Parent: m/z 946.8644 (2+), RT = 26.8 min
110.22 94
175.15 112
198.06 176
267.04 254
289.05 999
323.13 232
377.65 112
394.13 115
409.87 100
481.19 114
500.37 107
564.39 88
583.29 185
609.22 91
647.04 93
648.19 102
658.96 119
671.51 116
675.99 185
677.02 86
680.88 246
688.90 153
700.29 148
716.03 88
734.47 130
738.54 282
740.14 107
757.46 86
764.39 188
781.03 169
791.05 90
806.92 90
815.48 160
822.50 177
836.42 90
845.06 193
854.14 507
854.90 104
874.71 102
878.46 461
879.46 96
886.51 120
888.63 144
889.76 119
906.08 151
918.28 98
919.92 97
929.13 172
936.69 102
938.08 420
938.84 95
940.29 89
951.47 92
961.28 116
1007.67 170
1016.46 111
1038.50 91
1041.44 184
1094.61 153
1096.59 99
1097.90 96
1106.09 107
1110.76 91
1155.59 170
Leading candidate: M(ox)MDSQENYGSSM(ox)GGPNR 60%; or MM(ox)DSQENYGSSM(ox)GGPNR 40%
Localization is not certain.
Protein match: Nuclear receptor coactivator 3 (NCOA3, Q9Y6Q9)
Residues: 891-907
Taxon: Homo sapiens
Neutral mass: 1891.714 Da
Identified fragments for the leading candidate: 175.15 (y1), 289.05 (y2), 394.13 (b3), 481.19 (b4), 500.37 (y5), 609.22 (b5), 734.47 (y7), 878.46 (y9), 879.46 (y9 M+1), 938.08 (prec-H2O^2), 1041.44 (y10), 1155.59 (y11)

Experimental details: Digestion was done with trypsin. Instrument used: Orbitrap Fusion. Fragmentation used: HCD. Fragment masses are of low resolution, good to about 0.5 m/z.